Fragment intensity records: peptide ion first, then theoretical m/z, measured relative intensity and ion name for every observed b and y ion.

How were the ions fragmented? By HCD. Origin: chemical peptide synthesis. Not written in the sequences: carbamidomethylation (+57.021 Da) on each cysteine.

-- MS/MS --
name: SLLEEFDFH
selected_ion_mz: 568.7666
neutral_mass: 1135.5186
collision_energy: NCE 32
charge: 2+
156.077, 73 = y1
201.123, 100 = b2
303.145, 63 = y2
314.207, 19 = b3
418.172, 29 = y3
565.241, 39 = y4
694.283, 42 = y5
823.326, 71 = y6
936.410, 75 = y7

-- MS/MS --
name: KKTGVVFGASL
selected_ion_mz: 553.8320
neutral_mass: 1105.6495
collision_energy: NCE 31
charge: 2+
132.102, 36 = y1
219.134, 100 = y2
257.197, 10 = b2
290.171, 5 = y3
347.193, 5 = y4
358.245, 3 = b3
409.250, 4 = b8(2+)
415.266, 3 = b4
444.769, 12 = b9(2+)
488.285, 27 = b10(2+)
494.261, 16 = y5
514.335, 18 = b5
593.329, 6 = y6
613.403, 25 = b6
760.472, 21 = b7
817.493, 12 = b8
850.467, 2 = y9
888.530, 55 = b9
975.562, 16 = b10
978.562, 5 = y10

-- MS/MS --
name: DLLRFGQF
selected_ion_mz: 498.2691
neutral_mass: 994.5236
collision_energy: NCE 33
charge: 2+
166.086, 52 = y1
229.118, 29 = b2
294.145, 3 = y2
498.303, 30 = b4
645.372, 5 = b5
654.336, 31 = y5
702.393, 23 = b6
767.420, 100 = y6
830.452, 48 = b7

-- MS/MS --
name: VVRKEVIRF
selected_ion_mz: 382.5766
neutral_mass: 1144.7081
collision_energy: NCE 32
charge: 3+
166.086, 15 = y1
306.695, 5 = b5(2+)
322.187, 4 = y2
435.271, 15 = y3
474.293, 15 = y7(2+)
523.827, 100 = y8(2+)
534.340, 7 = y4
612.383, 6 = b5
663.382, 6 = y5
791.477, 8 = y6

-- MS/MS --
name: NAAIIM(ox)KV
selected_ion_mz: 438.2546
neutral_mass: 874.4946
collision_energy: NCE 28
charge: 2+
118.086, 6 = y1
186.087, 100 = b2
246.181, 41 = y2
253.654, 1 = y4(2+)
257.124, 61 = b3
310.196, 10 = y5(2+)
345.715, 2 = y6(2+)
370.208, 11 = b4
393.217, 60 = y3
483.293, 1 = b5
506.301, 85 = y4
619.385, 71 = y5
630.328, 2 = b6
690.422, 100 = y6
758.423, 1 = b7
761.459, 13 = y7

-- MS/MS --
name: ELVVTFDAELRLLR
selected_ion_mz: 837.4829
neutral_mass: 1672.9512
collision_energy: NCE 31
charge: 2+
175.119, 67 = y1
243.134, 50 = b2
342.202, 42 = b3
401.287, 25 = y3
435.780, 100 = y7(2+)
441.271, 8 = b4
666.885, 17 = y11(2+)
670.472, 17 = y5
716.420, 8 = y12(2+)
772.962, 17 = y13(2+)
804.414, 8 = b7
870.552, 42 = y7
1233.695, 17 = y10
1499.847, 17 = b13

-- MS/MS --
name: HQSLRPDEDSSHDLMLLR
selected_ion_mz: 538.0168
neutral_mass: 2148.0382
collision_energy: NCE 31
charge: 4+
175.119, 19 = y1
266.125, 13 = b2
288.203, 6 = y2
311.675, 6 = b5(2+)
353.157, 2 = b3
401.287, 19 = y3
417.714, 6 = b7(2+)
449.252, 21 = y7(2+)
463.876, 13 = b12(3+)
482.236, 2 = b8(2+)
492.768, 2 = y8(2+)
502.219, 100 = b13(3+)
532.328, 46 = y4
536.284, 13 = y9(2+)
539.749, 17 = b9(2+)
539.913, 21 = b14(3+)
583.265, 13 = b10(2+)
583.593, 4 = b15(3+)
593.798, 4 = y10(2+)
626.781, 35 = b11(2+)
628.648, 27 = y16(3+)
645.412, 44 = y5
658.319, 6 = y11(2+)
671.334, 37 = y17(3+)
752.824, 8 = b13(2+)
760.439, 56 = y6
764.359, 6 = y13(2+)
809.366, 2 = b14(2+)
897.497, 4 = y7

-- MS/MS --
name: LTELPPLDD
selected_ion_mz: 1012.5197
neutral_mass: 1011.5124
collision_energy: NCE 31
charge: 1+
215.139, 2 = b2
344.182, 5 = b3
459.209, 16 = y4
556.261, 100 = y5
651.371, 1 = b6
669.345, 1 = y6